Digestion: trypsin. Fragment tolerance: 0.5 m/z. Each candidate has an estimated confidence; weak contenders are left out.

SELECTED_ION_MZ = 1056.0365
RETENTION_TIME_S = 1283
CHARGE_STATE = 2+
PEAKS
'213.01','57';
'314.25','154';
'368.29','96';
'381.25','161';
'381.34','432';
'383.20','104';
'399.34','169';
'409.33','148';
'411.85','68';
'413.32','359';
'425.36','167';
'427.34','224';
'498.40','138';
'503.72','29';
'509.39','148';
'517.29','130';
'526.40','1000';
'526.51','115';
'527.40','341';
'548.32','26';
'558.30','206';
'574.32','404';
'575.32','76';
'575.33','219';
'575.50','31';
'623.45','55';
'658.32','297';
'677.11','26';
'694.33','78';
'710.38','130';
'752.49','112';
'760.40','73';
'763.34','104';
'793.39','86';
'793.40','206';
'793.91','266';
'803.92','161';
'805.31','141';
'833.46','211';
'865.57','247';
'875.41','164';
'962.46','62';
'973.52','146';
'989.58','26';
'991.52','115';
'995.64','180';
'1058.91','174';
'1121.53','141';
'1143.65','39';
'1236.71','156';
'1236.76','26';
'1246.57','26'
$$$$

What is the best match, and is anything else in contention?
VLTIVPELQNEDWPNESK
Confidence in the match: firm, 99%

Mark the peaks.
b5 526.40; y5 574.32; b8 865.57; b4 427.34; y13 2+ 793.40; a4 399.34; y7 875.41; b11 1236.71; b3 314.25; b4-H2O 409.33; b5-NH3 509.39; a5 498.40; b7 752.49; y5 13C 575.32; y6 760.40; b6 623.45; y10 1246.57

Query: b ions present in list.
b3, b4, b5, b6, b7, b8 and b11.